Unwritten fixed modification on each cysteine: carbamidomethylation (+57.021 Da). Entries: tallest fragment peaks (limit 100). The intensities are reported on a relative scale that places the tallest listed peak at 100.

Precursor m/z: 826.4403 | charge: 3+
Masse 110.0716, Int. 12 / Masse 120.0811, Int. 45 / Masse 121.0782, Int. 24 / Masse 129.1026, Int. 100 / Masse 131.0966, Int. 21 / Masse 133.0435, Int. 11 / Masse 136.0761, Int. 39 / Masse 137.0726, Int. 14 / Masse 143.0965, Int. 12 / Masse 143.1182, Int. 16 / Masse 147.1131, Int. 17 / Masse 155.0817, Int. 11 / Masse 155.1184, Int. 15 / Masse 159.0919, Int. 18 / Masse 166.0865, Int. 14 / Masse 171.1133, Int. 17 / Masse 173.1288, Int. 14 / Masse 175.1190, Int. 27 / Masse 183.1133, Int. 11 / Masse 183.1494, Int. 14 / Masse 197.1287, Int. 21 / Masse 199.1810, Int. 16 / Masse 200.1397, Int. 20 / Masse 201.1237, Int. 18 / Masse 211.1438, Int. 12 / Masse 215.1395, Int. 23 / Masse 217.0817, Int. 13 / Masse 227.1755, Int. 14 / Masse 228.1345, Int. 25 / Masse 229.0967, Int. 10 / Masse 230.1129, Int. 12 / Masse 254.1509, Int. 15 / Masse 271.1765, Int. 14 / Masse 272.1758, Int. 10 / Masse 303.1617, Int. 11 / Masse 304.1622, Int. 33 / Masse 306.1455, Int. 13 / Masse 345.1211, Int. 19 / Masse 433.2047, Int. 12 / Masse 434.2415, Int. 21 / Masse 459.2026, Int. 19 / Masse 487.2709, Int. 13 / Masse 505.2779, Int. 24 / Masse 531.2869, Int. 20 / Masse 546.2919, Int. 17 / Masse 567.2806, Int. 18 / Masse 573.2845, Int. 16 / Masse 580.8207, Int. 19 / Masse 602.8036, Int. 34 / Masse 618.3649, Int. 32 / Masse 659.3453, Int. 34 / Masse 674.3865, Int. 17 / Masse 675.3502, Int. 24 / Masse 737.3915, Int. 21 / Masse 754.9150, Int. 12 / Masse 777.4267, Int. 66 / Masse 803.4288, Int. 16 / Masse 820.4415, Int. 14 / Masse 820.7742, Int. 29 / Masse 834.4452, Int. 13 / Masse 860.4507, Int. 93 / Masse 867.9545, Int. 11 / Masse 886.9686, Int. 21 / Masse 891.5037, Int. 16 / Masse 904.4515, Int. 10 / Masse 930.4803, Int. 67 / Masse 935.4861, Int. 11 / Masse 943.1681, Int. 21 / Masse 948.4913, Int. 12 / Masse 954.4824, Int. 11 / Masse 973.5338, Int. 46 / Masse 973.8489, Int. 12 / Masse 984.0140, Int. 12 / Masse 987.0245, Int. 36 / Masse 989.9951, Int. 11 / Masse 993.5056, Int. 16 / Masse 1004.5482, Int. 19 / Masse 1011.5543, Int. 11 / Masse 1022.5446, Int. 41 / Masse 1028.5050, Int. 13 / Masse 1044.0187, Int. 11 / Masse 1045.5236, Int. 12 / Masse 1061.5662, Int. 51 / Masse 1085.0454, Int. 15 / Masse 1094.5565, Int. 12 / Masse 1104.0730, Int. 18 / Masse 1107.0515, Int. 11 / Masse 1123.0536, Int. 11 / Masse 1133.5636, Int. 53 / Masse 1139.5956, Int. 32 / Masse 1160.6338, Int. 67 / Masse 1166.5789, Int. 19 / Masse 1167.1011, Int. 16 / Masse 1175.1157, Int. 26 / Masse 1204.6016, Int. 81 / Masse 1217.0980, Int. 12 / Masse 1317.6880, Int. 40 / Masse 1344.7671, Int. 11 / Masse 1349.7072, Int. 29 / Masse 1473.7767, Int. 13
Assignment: KAAYALSEGLGVIACIGEKLEER (prob. 99%)
Modified residues: only the fixed ones; Chemical formula: C108H181N29O35S; Precursor mass error: -0.2 ppm; Precursor neutral mass: 2476.299 Da; Order not shown by the fragments: G9-L10
Ions assigned: 175.1190: y1; 304.1622: y2; 433.2047: y3; 546.2919: y4; 674.3865: y5; 803.4288: y6; 860.4507: y7; 973.5338: y8; 487.2709: y8 2+; 1133.5636: y9; 567.2806: y9 2+; 1204.6016: y10; 602.8036: y10 2+; 1317.6880: y11; 659.3453: y11 2+; 1473.7767: y13; 737.3915: y13 2+; 886.9686: y16 2+; 930.4803: y17 2+; 987.0245: y18 2+; 1022.5446: y19 2+; 1104.0730: y20 2+; 1139.5956: y21 2+; 1175.1157: y22 2+; 200.1397: b2; 271.1765: b3; 434.2415: b4; 505.2779: b5; 618.3649: b6; 834.4452: b8; 1004.5482: b10; 1061.5662: b11; 531.2869: b11 2+; 1160.6338: b12; 580.8207: b12 2+; 1344.7671: b14; 183.1133: b2-NH3; 254.1509: b3-NH3; 820.4415: prec-H2O 3+; 820.7742: prec-NH3 3+; 143.1182: internal GL-CO; 171.1133: internal GL; 173.1288: internal LS-CO; 201.1237: internal LS; 217.0817: internal SE; 228.1345: internal GLG; 306.1455: internal AAY; 133.0435: imm C(cam); 136.0761: imm Y

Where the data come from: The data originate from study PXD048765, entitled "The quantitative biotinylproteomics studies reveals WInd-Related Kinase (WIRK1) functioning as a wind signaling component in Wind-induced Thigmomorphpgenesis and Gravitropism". Organism: Arabidopsis thaliana. Arabidopsis transgenic plants expressing TurboID alone or fused to MKK1 or MKK2 were grown with biotin and estradiol, given a short wind treatment, and analysed by proximity-labeling biotinylproteomics with 15N/14N metabolic labeling. The aim was to find proteins near MKK1 and MKK2 in wind force signaling. Sample details: material: aerial parts; treatment: wind 4 m/s for 5 min; genotype: MKK1-TurboID transgenic. Source instrument: Orbitrap Fusion Lumos.